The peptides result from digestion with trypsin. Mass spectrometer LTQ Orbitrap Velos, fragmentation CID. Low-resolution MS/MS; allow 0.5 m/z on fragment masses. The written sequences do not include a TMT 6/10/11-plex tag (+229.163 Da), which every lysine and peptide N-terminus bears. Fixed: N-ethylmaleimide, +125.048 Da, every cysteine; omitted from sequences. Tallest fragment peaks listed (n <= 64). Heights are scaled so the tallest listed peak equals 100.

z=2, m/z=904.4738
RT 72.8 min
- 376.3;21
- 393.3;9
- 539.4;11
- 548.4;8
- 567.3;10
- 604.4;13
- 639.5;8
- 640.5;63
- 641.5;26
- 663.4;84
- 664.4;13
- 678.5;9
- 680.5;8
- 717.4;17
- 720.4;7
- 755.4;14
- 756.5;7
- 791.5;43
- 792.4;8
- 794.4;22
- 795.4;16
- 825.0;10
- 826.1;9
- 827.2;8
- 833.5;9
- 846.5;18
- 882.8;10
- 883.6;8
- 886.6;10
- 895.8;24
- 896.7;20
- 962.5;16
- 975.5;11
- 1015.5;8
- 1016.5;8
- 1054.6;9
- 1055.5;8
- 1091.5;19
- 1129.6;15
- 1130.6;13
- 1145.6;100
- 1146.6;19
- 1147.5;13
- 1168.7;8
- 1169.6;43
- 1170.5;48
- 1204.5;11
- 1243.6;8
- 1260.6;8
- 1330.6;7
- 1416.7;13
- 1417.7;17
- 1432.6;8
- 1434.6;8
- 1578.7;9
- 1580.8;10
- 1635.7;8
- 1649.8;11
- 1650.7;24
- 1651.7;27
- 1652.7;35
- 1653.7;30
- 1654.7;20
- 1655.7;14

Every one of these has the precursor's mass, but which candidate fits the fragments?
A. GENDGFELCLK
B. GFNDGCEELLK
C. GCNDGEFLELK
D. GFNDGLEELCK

Pick D, GFNDGLEELCK. Matched b and y ion counts: 5 for A, 7 for B, 2 for C and 15 for D.

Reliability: very strong, 99%
Peak annotations:
ion	m/z
y1	376.3
b3	548.4
y2	604.4
b4	663.4
b4 isotope	664.4
y3	717.4
b5	720.4
b6	833.5
y4	846.5
precursor-H2O 2+	895.8
b7	962.5
y5	975.5
b8	1091.5
y7	1145.6
y7 isotope	1146.6
b9	1204.5
y8-NH3	1243.6
y8	1260.6
b10	1432.6